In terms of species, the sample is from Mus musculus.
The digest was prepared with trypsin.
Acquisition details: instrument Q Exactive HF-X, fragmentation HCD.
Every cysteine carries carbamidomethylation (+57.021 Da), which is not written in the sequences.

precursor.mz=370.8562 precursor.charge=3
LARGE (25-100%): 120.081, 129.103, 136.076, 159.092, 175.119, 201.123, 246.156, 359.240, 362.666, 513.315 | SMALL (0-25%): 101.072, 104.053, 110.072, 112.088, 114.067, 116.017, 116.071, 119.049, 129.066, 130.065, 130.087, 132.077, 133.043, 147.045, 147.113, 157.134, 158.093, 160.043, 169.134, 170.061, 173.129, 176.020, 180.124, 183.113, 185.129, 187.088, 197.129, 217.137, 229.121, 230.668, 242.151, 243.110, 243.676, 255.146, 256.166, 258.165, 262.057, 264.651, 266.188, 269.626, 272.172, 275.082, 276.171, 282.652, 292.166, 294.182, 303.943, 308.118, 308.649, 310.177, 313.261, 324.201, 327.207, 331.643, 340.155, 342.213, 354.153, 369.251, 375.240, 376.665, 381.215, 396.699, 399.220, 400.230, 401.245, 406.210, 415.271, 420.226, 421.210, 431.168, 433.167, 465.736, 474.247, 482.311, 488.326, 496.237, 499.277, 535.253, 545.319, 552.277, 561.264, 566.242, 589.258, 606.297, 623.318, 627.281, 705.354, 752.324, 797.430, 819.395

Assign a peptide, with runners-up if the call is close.
YKNCWLAR
Confidence in the match: firm, 99%

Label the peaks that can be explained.
175.119 -> y1+; 246.156 -> y2+; 359.240 -> y3+; 180.124 -> y3++; 545.319 -> y4+; 705.354 -> y5+; 819.395 -> y6+; 474.247 -> y7++; 292.166 -> b2+; 406.210 -> b3+; 566.242 -> b4+; 752.324 -> b5+; 376.665 -> b5++; 158.093 -> y1-NH3+; 342.213 -> y3-NH3+; 264.651 -> y4-NH3++; 465.736 -> y7-NH3++; 589.258 -> internal KNCW; 112.088 -> imm R-NH3; 133.043 -> imm C(cam); 136.076 -> imm Y; 159.092 -> imm W